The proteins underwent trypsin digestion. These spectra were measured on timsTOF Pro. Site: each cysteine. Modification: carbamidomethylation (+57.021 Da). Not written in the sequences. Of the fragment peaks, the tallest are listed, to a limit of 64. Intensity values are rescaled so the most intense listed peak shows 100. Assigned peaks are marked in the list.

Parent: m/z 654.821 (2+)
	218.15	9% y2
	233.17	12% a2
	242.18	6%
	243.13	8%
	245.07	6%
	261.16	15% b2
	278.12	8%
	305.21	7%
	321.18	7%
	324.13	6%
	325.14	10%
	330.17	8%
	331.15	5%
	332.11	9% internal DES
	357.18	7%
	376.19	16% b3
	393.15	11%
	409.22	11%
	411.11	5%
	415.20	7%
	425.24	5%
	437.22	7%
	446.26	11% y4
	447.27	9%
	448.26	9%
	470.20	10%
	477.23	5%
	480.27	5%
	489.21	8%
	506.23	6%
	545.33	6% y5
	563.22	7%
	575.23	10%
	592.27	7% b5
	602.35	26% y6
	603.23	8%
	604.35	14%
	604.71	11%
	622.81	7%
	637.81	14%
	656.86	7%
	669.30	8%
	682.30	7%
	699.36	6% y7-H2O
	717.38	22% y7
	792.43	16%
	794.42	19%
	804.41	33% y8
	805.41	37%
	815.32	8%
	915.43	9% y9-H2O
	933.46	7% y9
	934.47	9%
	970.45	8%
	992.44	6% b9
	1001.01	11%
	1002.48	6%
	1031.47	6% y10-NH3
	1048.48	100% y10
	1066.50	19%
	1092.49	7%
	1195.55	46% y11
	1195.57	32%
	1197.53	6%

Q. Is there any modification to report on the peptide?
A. Yes, report deamidation on N6.

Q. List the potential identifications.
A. LFDESN(+0.98)GVEVAK
Certainty: confident, 99%

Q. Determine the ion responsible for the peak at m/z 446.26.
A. mz=446.26; ion=y4; description=the last 4 residues (EVAK), charge 1+

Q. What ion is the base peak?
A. You are looking at y10 at m/z 1048.48, which corresponds to the last 10 residues (DESNGVEVAK), charge 1+.